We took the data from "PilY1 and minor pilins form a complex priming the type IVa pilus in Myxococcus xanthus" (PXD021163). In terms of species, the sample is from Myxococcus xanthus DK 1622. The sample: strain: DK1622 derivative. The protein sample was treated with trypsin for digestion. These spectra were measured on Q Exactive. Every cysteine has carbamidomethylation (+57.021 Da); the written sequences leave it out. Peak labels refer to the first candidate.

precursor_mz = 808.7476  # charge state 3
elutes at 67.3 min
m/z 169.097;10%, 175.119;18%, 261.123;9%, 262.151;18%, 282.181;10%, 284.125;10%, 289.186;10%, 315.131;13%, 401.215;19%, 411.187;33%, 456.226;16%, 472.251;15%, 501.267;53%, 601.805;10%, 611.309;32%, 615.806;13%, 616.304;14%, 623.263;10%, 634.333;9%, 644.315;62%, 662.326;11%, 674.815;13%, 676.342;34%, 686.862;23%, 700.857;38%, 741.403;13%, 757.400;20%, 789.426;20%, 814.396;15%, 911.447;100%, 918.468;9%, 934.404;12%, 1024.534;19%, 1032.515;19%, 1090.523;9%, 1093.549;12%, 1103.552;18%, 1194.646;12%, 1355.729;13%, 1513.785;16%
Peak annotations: 284.125 -> int. GPE, 289.186 -> y_3, 411.187 -> int. PPTD, 456.226 -> y_9^2, 501.267 -> y_5, 615.806 -> b_12^2, 616.304 -> b_12^2+i, 623.263 -> int. PPTDPD, 634.333 -> a_7, 644.315 -> b_13^2, 662.326 -> b_7, 700.857 -> b_14^2, 757.400 -> b_15^2, 814.396 -> y_8, 911.447 -> y_9, 1024.534 -> y_10, 1093.549 -> b_11, 1194.646 -> y_12, 1513.785 -> b_15
Leading candidate: AGPEGHIFNLGHGILPPTDPDAAK (90%)
PTMs: none | Calculated mass: 2423.2234 Da | Cleavages seen: 9 of 23 | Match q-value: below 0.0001 | From protein: Uroporphyrinogen decarboxylase (hemE, Q1D1F0) | Location: 305-328 | Species: Myxococcus xanthus | Neutral mass: 2423.221 Da | Stretches of unproven order: A1-I7, F8-G11, P17-D19, P20-D21, A22-K24